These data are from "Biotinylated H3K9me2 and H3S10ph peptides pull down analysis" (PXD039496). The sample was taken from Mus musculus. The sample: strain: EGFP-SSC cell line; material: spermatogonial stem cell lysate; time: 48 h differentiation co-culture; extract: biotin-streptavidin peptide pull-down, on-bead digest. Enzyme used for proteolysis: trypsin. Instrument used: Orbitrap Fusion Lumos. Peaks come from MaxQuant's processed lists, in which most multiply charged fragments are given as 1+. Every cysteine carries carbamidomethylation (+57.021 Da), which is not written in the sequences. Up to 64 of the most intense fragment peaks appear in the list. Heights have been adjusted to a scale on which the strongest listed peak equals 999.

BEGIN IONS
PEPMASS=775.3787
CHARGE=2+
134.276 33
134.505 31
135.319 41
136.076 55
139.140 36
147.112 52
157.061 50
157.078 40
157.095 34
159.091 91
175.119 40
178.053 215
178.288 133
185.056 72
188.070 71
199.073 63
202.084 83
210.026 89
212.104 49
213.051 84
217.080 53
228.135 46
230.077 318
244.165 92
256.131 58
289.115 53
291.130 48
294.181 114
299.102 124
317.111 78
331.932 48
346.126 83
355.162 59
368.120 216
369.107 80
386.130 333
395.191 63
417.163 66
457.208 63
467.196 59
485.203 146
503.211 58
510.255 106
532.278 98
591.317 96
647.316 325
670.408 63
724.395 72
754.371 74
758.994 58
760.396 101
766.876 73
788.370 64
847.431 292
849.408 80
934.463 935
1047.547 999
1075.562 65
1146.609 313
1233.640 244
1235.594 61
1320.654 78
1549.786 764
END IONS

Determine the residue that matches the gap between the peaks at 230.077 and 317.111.
gap=87.034; residue=serine (S); residue mass=87.032

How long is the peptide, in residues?
14 residues.

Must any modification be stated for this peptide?
No, none.

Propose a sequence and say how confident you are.
DNSSVLSSIHSEFK (99%)

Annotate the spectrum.
147.112 y1; 199.073 internal SE-H2O; 202.084 a2; 213.051 b2-NH3; 217.080 internal SE; 230.077 b2; 289.115 a3; 294.181 y2; 299.102 b3-H2O; 317.111 b3; 386.130 b4-H2O; 485.203 b5-H2O; 503.211 b5; 510.255 y4; 647.316 y5; 760.396 y6; 847.431 y7; 934.463 y8; 1047.547 y9; 1146.609 y10; 1233.640 y11

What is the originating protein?
Gene model 773, (NCBI) (Gm773, Q3TML4), residues 180 to 193.

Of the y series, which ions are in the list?
y1, y2, y4, y5, y6, y7, y8, y9, y10 and y11.

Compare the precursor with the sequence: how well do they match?
Referenced to the computed m/z of 775.3783, the error is +0.5 ppm.